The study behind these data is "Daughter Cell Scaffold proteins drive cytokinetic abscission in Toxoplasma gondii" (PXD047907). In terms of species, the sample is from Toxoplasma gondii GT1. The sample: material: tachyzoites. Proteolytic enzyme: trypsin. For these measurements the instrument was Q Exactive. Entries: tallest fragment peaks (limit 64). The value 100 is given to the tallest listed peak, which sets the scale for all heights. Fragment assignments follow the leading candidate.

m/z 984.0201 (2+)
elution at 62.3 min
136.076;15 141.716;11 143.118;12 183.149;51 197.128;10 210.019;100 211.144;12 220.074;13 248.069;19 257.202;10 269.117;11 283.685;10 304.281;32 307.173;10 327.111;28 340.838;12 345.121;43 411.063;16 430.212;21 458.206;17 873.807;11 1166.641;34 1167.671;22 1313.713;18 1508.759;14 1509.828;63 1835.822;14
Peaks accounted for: 1166.641 (y_10), 1313.713 (y_11 +F), 1509.828 (y_13 +PV), 248.069 (b_2 +C[+57.0215]S), 345.121 (b_3 +P), 458.206 (b_4 +I), 327.111 (b_3-H2O), 220.074 (a_2), 430.212 (a_4), 136.076 (imm. Y)
Shortlist:
#1 C[+57.0215]SPIPVFPSDLLFYLAK (0.90)
Chemical formula: C95H143N19O24S | Theoretical neutral mass: 1966.0274 Da | Error: -0.9 ppm | Intensity explained: 43% | Bond coverage: 5 of 16 | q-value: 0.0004 | Protein match: Non-specific serine/threonine protein kinase (TGGT1_268370, S7WDQ9) | Location: 6826-6842 | Observed mass: 1966.026 Da